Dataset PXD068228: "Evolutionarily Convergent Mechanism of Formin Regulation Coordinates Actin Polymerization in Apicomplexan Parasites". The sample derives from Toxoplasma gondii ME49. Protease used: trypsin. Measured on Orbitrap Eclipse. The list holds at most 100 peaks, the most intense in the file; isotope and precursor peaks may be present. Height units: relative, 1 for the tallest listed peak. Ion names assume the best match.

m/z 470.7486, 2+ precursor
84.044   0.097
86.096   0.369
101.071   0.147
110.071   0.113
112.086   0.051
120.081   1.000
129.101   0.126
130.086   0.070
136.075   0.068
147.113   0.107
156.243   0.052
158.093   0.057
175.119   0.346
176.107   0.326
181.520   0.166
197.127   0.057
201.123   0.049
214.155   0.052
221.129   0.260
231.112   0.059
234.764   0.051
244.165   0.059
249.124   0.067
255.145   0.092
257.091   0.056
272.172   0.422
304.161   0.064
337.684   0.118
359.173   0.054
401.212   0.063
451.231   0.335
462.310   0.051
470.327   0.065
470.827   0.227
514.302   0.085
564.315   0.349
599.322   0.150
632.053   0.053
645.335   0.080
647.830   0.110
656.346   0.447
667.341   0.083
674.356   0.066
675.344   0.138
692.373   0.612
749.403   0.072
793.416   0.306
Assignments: 120.081 -> F immonium, 692.373 -> y5, 86.096 -> L/I immonium, 564.315 -> y4, 175.119 -> y1, 451.231 -> y3, 793.416 -> y6, 221.129 -> a2, 101.071 -> Q immonium, 675.344 -> y5-17, 337.684 -> y5-18^2, 84.044 -> E-18 immonium, 249.124 -> b2, 674.356 -> y5-18, 304.161 -> y2, 231.112 -> b2-18, 158.093 -> y1-17, 359.173 -> b3-18, 112.086 -> R-17 immonium
Rank 1: FTQIFER (confidence 0.99)
Chemical formula: C44H65N11O12
Matched intensity: 57%
Bonds covered: 6 of 6
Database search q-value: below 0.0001
Source protein: Thioredoxin family redox-active protein, putative (TGME49_289180, A0A125YMW5)
Protein positions: 186-192
Protein's organism: Toxoplasma gondii
Precursor neutral mass: 939.483 Da